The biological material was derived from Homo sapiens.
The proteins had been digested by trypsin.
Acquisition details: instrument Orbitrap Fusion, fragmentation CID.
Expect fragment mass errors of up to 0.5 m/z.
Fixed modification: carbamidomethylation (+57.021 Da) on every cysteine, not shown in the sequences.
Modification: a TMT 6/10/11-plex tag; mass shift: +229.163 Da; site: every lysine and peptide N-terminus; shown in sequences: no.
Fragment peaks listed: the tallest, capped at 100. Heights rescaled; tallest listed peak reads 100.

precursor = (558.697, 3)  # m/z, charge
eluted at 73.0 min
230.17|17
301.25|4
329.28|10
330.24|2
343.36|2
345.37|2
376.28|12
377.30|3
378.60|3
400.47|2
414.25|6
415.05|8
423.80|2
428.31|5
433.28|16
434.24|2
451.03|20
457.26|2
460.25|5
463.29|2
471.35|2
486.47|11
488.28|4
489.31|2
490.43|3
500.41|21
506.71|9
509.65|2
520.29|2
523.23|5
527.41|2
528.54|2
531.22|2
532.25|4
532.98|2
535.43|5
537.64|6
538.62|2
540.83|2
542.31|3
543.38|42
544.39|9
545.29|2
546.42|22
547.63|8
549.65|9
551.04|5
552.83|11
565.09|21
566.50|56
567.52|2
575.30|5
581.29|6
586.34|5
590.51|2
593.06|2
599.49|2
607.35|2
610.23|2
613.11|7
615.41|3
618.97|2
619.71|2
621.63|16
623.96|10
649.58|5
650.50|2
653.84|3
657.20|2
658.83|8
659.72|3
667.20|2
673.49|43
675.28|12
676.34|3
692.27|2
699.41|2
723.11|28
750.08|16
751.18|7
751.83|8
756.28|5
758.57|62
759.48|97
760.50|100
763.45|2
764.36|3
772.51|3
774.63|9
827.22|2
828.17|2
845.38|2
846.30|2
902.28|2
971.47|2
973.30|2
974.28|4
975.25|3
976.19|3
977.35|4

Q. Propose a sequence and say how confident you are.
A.
1. VVDKVEIGK	0.99

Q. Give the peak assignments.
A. 301.25 (a1); 329.28 (b1); 376.28 (y1); 377.30 (y1 isotope); 428.31 (b2); 433.28 (y2); 434.24 (y2 isotope); 451.03 (b4++); 500.41 (b5++); 543.38 (b3); 544.39 (b3 isotope); 546.42 (y3); 552.83 (parent-H2O+++); 565.09 (b6++); 566.50 (y6++); 621.63 (b7++); 623.96 (y7++); 673.49 (y8++); 774.63 (y5)

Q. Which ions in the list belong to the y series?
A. y1, y2, y3, y5, y6, y7 and y8.

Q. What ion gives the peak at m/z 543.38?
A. Peak m/z 543.38 -> b3: the first 3 residues (VVD), charge 1+.

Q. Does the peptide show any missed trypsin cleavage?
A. 1 missed: after K4.

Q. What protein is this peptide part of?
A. Nuclear pore membrane glycoprotein 210 (NUP210, Q8TEM1), residues 985 to 993.